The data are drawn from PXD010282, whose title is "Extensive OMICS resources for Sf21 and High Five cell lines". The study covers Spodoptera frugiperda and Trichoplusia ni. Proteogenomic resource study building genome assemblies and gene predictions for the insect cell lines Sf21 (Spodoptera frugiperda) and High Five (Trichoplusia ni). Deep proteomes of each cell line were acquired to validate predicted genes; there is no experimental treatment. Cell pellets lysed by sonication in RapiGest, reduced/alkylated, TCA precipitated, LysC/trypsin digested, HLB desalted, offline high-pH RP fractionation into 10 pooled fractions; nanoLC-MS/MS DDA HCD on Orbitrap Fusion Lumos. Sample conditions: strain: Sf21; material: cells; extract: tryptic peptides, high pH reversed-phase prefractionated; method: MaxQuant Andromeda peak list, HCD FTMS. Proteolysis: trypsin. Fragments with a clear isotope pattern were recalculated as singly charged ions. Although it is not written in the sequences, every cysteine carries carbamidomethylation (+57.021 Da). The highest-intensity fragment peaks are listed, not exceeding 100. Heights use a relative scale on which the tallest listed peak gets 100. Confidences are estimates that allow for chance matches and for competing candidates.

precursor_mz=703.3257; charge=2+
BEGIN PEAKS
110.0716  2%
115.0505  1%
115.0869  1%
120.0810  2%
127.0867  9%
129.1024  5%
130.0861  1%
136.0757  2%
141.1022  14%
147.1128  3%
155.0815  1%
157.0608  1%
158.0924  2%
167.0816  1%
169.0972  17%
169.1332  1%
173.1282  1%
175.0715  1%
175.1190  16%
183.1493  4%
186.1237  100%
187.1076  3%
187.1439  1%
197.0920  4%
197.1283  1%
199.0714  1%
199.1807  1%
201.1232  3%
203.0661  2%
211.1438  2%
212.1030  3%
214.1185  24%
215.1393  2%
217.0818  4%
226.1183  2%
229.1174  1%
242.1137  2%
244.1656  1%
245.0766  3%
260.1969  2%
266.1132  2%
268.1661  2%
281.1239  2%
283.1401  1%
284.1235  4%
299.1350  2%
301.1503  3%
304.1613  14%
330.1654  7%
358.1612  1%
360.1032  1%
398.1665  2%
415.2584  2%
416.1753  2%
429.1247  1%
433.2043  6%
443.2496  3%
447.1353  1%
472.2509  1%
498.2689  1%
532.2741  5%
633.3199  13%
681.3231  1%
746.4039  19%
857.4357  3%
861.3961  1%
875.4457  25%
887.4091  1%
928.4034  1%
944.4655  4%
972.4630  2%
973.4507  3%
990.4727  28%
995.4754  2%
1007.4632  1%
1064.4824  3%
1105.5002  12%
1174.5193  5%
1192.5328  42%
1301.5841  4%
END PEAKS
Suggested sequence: NVSDN[Deamidated]ELTVEER
Estimated probability: 99%
PTMs: deamidation on N5 | Theoretical neutral mass: 1404.6369 Da | Precursor mass error: -0.0 ppm | Matched intensity: 80% | Cleavages seen: 10 of 11
Fragment assignments: 158.0924 y1-NH3; 169.0972 internal VS-H2O; 173.1282 internal TV-CO; 175.0715 internal SD-CO; 175.1190 y1; 186.1237 a2; 187.1076 internal VS; 187.1439 internal LT-CO; 197.0920 b2-NH3; 197.1283 internal LT-H2O; 201.1232 internal TV; 203.0661 internal SD; 214.1185 b2; 215.1393 internal LT; 217.0818 internal N[Deamidated]E-CO; 229.1174 internal VE; 245.0766 internal N[Deamidated]E; 283.1401 b3-H2O; 284.1235 b3-NH3; 301.1503 b3; 304.1613 y2; 330.1654 internal TVE; 358.1612 internal N[Deamidated]EL; 360.1032 internal DN[Deamidated]E; 398.1665 b4-H2O; 416.1753 b4; 433.2043 y3; 443.2496 internal ELTV; 447.1353 internal SDN[Deamidated]E; 532.2741 y4; 633.3199 y5; 746.4039 y6; 857.4357 y7-H2O; 875.4457 y7; 972.4630 y8-H2O; 973.4507 b9; 990.4727 y8; 1105.5002 y9; 1174.5193 y10-H2O; 1192.5328 y10